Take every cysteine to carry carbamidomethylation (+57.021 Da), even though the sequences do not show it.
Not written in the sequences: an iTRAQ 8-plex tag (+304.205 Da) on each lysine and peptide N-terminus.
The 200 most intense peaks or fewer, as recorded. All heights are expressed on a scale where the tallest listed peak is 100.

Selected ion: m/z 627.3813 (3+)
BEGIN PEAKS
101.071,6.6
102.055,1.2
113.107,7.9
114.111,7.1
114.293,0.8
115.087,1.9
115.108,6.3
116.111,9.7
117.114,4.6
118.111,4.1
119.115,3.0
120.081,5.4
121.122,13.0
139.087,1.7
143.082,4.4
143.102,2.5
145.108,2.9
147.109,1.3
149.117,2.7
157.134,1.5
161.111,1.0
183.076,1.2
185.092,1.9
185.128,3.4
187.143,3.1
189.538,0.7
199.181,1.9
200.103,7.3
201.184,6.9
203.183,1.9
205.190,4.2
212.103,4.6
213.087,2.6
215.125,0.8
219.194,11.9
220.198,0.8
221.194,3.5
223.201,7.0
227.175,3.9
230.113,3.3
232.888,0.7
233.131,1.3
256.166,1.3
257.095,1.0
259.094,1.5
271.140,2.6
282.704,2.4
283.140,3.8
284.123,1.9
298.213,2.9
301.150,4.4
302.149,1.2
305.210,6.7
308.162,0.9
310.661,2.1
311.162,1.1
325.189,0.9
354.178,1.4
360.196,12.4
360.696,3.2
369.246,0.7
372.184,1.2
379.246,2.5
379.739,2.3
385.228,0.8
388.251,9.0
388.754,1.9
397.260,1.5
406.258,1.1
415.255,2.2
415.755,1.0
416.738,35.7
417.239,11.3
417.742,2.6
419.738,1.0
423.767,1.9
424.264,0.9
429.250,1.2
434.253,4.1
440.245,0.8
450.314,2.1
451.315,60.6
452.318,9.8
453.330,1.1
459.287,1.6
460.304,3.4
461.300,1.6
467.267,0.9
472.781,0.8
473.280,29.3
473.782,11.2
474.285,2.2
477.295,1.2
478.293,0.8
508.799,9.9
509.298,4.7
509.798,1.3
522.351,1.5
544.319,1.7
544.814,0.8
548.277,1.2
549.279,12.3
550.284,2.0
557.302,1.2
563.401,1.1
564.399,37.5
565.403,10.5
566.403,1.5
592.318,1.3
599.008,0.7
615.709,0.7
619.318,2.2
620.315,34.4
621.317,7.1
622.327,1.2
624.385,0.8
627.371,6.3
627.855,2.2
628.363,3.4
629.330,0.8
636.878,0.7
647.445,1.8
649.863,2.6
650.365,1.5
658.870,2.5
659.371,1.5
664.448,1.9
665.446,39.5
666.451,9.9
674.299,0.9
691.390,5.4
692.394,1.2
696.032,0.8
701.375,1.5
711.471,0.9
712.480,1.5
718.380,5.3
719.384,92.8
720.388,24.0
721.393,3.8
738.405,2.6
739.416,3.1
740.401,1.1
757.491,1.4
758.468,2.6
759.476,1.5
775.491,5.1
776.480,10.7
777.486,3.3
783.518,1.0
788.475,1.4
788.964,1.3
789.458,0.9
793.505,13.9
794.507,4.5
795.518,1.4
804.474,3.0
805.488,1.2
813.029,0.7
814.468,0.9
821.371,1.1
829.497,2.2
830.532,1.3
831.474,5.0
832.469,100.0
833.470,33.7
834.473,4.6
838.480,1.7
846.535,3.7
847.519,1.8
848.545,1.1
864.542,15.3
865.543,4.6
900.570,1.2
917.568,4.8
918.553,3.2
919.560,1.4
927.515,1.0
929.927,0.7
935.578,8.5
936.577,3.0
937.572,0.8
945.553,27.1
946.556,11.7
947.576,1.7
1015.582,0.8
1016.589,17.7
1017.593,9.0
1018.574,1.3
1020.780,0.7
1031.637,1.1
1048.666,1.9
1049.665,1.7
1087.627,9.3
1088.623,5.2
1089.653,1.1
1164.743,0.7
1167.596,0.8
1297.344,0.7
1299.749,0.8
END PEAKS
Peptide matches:
  EDAVLLAAQTLK	secure
Modifications: only the fixed ones
Share of listed intensity explained: 72%
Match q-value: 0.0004
Organism: Phaeodactylum tricornutum
Neutral mass: 1879.122 Da
Order not shown by the fragments: none
Peak identities: 101.071: immonium Q | 102.055: immonium E | 113.107: reporter ion | 114.111: reporter ion | 115.087: int AA-CO | 115.108: reporter ion | 116.111: reporter ion | 117.114: reporter ion | 118.111: reporter ion | 119.115: reporter ion | 121.122: reporter ion | 143.082: int AA | 157.134: int LA-CO | 185.128: int LA | 199.181: int LL-CO | 200.103: int AQ | 212.103: int QT-H2O | 227.175: int LL | 230.113: int QT | 256.166: int LAA | 271.140: int AAQ | 282.704: y(2)++ | 283.140: int AQT-H2O | 298.213: int LLA | 301.150: int AQT | 305.210: intact tag | 369.246: int LLAA | 372.184: int AAQT | 388.251: y(4)-H2O++ | 388.754: y(4)-H2O++ 13C | 397.260: y(4)++ | 406.258: a(1) | 423.767: y(5)-H2O++ | 434.253: b(1) | 451.315: y(1) | 452.318: y(1) 13C | 459.287: y(6)-H2O++ | 549.279: b(2) | 550.284: b(2) 13C | 564.399: y(2) | 565.403: y(2) 13C | 566.403: y(2) 13C2 | 592.318: a(3) | 620.315: b(3) | 621.317: b(3) 13C | 665.446: y(3) | 666.451: y(3) 13C | 691.390: a(4) | 692.394: a(4) 13C | 701.375: b(4)-H2O | 719.384: b(4) | 720.388: b(4) 13C | 721.393: b(4) 13C2 | 775.491: y(4)-H2O | 776.480: y(4)-NH3 | 777.486: y(4)-NH3 13C | 793.505: y(4) | 794.507: y(4) 13C | 804.474: a(5) | 832.469: b(5) | 833.470: b(5) 13C | 834.473: b(5) 13C2 | 846.535: y(5)-H2O | 847.519: y(5)-NH3 | 864.542: y(5) | 865.543: y(5) 13C | 917.568: y(6)-H2O | 918.553: y(6)-NH3 | 919.560: y(6)-NH3 13C | 935.578: y(6) | 936.577: y(6) 13C | 937.572: y(6) 13C2 | 945.553: b(6) | 946.556: b(6) 13C | 1016.589: b(7) | 1017.593: b(7) 13C | 1031.637: y(7)-NH3 | 1048.666: y(7) | 1049.665: y(7) 13C | 1087.627: b(8) | 1088.623: b(8) 13C

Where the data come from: The analysed material came from Phaeodactylum tricornutum. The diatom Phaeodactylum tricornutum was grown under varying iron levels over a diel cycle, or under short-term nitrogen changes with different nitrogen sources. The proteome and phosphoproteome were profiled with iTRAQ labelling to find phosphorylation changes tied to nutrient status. Sample details: material: cells. Proteolytic enzyme: trypsin. Instrument | LTQ Orbitrap Velos.